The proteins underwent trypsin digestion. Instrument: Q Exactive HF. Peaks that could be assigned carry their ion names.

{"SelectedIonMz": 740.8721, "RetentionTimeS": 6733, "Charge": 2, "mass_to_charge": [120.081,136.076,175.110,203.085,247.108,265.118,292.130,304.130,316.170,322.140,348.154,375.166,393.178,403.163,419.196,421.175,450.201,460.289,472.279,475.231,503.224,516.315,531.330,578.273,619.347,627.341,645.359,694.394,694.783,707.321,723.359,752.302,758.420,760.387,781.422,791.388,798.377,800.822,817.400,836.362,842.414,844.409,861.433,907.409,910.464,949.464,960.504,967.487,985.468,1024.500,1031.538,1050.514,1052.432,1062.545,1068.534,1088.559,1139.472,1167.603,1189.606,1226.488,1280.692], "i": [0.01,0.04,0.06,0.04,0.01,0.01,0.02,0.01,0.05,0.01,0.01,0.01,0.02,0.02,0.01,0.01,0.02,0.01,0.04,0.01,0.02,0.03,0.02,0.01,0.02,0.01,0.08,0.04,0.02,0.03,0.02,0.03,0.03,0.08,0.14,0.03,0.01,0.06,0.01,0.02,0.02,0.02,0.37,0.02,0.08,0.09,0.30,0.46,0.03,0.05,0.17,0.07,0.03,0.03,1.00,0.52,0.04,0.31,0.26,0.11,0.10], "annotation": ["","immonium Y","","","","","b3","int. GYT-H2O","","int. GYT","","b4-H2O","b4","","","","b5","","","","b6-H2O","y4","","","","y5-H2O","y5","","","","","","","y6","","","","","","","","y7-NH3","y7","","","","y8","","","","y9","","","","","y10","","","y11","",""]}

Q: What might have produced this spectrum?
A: AGYTGAVTDELLDR [high]
Likely also present: EYQISAGDFPEVK, charge 2, m/z 741.86; its peaks: 421.175 [b3] | 472.279 [y4] | 619.347 [y5] | 949.464 [y9] | 1062.545 [y10]